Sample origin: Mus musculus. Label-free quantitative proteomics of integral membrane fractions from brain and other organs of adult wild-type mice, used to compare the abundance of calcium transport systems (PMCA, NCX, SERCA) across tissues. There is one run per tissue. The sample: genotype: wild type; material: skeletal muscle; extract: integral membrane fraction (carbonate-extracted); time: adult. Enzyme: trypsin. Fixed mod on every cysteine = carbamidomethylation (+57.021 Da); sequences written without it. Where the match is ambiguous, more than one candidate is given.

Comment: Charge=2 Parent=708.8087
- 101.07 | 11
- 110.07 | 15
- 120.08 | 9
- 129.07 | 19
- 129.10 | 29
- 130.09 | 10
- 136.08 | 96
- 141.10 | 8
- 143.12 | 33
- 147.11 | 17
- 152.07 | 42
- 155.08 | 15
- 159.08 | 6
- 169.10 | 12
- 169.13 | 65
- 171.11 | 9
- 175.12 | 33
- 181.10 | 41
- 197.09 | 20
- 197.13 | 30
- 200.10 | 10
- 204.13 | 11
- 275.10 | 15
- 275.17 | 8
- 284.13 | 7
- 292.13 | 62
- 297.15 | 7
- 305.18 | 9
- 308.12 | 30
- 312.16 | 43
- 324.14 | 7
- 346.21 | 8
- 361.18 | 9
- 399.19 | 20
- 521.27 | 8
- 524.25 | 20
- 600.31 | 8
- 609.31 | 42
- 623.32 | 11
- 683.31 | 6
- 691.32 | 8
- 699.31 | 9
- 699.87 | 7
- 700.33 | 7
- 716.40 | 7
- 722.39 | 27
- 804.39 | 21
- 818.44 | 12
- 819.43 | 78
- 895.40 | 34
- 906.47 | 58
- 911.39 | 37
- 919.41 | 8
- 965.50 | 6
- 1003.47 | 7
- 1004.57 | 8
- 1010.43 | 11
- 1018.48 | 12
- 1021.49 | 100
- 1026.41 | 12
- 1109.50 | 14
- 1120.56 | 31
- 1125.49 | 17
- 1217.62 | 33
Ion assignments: immonium Q 101.07, immonium F 120.08, y1-H2O+ 129.10, y1-NH3+ 130.09, immonium Y 136.08, y1+ 147.11, b2-NH3+ 275.10, b2+ 292.13, y3+ 305.18, y6+ 683.31, y8+ 911.39, y9+ 1026.41, y10+ 1125.49
Best match: YQVDP(+15.99)DACFSAK [favoured]